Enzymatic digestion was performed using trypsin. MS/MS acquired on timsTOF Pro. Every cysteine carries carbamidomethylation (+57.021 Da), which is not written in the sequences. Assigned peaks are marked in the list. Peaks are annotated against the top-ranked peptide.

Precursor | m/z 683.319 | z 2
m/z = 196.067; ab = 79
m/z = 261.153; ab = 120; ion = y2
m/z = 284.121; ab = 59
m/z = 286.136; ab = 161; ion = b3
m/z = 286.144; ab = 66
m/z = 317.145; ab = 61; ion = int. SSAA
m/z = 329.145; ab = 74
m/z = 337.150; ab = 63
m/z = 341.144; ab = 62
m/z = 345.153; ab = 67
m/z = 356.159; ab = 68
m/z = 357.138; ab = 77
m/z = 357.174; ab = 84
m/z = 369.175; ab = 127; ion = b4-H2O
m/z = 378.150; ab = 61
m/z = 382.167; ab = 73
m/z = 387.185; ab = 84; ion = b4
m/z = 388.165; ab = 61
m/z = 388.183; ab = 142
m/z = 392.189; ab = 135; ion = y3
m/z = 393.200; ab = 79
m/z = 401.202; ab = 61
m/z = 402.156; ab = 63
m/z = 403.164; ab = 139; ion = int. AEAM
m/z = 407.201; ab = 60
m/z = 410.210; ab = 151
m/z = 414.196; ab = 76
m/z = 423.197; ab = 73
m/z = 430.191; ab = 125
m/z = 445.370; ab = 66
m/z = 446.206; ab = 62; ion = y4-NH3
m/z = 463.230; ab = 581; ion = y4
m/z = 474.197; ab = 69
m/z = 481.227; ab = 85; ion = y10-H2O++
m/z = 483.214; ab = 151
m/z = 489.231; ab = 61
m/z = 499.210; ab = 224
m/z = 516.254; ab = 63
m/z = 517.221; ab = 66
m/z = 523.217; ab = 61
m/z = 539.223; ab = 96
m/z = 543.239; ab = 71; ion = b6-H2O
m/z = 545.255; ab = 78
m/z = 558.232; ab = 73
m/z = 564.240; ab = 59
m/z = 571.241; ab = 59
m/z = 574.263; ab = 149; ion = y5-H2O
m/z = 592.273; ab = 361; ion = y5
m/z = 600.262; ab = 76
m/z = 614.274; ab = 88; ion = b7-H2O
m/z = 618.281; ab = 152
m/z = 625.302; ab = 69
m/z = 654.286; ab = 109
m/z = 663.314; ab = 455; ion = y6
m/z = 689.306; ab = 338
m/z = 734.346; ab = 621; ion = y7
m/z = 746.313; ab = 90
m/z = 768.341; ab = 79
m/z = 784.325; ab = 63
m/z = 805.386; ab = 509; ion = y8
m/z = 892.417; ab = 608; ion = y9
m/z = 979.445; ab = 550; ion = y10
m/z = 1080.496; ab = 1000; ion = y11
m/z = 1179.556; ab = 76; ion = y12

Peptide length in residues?
14 residues long.

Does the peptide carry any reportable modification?
None.

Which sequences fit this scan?
* DAVTSSAAAEAMNK (prob. 0.99)

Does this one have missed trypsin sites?
Missed cleavages: none.